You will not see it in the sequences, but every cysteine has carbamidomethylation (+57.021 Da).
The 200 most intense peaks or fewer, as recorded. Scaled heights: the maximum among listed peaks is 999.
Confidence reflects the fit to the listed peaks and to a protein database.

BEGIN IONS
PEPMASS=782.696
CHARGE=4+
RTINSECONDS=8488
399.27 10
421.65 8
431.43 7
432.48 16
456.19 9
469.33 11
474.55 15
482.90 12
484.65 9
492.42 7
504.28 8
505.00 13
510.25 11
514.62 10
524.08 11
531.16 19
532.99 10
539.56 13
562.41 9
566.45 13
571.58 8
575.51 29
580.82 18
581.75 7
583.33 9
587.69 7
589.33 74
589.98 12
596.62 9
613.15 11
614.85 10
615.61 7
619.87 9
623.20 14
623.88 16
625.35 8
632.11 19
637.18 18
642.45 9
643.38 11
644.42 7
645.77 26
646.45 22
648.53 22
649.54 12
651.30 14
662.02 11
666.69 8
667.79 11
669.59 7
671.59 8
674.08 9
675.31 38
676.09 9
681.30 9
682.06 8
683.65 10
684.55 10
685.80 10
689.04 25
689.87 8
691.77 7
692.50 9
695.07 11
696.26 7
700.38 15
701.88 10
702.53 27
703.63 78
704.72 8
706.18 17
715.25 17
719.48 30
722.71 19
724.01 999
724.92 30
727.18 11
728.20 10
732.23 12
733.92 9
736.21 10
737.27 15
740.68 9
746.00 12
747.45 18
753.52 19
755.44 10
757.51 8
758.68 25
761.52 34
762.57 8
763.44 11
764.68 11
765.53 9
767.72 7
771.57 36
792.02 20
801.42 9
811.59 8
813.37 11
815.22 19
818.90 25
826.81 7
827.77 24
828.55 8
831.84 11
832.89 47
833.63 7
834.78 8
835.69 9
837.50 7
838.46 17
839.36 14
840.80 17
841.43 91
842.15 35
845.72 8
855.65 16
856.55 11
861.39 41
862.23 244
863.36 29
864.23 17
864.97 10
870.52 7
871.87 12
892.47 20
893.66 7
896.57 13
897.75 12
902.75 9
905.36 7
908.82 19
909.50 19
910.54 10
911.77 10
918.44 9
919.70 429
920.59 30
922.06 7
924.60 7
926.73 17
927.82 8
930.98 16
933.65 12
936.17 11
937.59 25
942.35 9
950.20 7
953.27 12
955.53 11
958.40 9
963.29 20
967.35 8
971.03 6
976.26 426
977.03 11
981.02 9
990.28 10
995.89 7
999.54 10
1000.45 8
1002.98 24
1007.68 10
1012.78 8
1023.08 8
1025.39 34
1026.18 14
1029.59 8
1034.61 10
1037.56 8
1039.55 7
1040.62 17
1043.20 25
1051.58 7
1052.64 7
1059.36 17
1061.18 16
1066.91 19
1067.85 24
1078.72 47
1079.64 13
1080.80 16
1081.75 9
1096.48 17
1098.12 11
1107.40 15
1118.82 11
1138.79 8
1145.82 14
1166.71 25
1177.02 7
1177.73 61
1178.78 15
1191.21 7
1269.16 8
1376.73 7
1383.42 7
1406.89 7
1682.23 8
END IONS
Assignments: 589.33 is b11²⁺, 648.53 is b6, 649.54 is b6+i, 702.53 is y6, 703.63 is b13²⁺, 724.01 is y13²⁺, 761.52 is b7-H2O, 762.57 is b7-H2O+i, 771.57 is y14-H2O²⁺, 827.77 is y22³⁺, 841.43 is b15²⁺, 862.23 is y15²⁺, 919.70 is y16²⁺ or y8-H2O, 937.59 is y8, 976.26 is y17²⁺, 1078.72 is b10, 1079.64 is b10+i, 1177.73 is b11, 1178.78 is b11+i
Proposed sequence: NK(+8.01)GVQLMLDAVIDYLPSPLDVK(+8.01)PIIGHR(+10.01) (confidence 99%)
Elemental formula: C123[13C]18H233N29[15N]8O39S
Monoisotopic mass: 3126.7474 Da
Share of listed intensity explained: 53%
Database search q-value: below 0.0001
Residues whose order the peaks leave open: N1-L6, M7-A10, I12-D13, Y14-L15, P16-D20, V21-K22, P23-R28

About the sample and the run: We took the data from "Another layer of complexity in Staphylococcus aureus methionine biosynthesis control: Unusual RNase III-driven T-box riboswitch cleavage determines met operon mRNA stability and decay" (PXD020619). The analysed material came from Staphylococcus aureus subsp. aureus str. Newman. Peptides were generated by digestion with trypsin. Fragmentation: CID. MS2 resolution: low (0.5 m/z tolerance).